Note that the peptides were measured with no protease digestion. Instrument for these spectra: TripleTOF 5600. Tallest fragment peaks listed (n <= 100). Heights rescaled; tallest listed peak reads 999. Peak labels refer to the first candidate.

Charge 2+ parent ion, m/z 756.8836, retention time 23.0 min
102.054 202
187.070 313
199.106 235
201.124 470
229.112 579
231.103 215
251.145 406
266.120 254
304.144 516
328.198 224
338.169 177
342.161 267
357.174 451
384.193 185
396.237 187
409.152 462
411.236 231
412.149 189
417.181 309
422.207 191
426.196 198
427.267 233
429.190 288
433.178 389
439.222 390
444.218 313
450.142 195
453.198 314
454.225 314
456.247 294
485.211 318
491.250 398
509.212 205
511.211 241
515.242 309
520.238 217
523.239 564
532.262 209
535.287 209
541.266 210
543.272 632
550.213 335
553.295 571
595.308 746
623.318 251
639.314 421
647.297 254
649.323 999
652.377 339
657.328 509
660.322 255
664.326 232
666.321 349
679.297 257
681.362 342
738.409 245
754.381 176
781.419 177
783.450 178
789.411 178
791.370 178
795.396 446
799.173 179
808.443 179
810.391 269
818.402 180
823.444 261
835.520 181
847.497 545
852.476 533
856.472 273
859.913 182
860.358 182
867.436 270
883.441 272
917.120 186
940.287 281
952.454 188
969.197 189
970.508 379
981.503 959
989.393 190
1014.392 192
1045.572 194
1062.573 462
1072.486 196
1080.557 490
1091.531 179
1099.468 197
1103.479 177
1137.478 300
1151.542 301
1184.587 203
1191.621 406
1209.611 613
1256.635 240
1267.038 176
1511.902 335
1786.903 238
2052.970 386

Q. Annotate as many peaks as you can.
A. 304.14: y3 +VGE, 433.18: y4 +E, 532.26: y5 +V, 660.32: y6 +Q, 856.47: y8 +PV, 970.51: y9 +N, 229.11: b2 +EV, 543.27: b6, 657.33: b7 +N, 754.38: b8 +P, 981.50: b10 +VQ, 1080.56: b11 +V, 1209.61: b12 +E, 187.07: y2-H2O, 952.45: y9-H2O, 454.23: b5-H2O, 639.31: b7-H2O, 1062.57: b11-H2O, 1191.62: b12-H2O, 102.05: a1, 201.12: a2, 357.17: int QVE, 456.25: int VQVE, 553.30: int PVQVE, 652.38: int PVQVEV

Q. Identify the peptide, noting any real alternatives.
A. EVSVGANPVQVEVGE 0.99

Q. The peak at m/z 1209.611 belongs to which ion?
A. Ion: b12. m/z: 1209.611. Corresponds to the first 12 residues (EVSVGANPVQVE), charge 1+.